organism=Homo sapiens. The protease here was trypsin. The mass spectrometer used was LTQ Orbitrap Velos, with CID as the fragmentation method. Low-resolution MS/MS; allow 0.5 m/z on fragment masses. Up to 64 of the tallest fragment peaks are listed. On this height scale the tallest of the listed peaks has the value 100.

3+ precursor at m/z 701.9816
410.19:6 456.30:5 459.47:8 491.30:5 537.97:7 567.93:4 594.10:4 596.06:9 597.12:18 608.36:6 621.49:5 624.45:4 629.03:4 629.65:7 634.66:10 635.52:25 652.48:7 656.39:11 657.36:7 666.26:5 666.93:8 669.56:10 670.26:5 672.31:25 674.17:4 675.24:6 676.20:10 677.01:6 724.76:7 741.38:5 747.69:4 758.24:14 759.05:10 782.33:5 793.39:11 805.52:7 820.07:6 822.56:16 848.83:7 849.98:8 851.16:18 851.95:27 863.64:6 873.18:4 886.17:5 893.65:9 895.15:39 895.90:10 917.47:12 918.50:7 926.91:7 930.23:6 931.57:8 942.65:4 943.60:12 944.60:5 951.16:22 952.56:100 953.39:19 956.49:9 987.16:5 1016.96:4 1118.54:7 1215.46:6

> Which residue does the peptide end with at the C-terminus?
That is lysine (K).

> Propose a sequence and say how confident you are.
AEDSGEYHC(cam)VYHFVSAPK(+8)
Probability: 99%

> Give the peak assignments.
y4 410.19, y7 +HFV 793.39, y8 +Y 956.49, y10 +C(cam)V 1215.46, y10^2 608.36, y12^2 +YH 758.24, y15^2 +SGE 895.15, y15^3 597.12, y16^2 +D 952.56, y16^3 635.52, y17^2 +E 1016.96, b12^2 724.76, b16^2 926.91, y5-H2O 491.30, y16-H2O^2 943.60, y6 or b11^2 656.39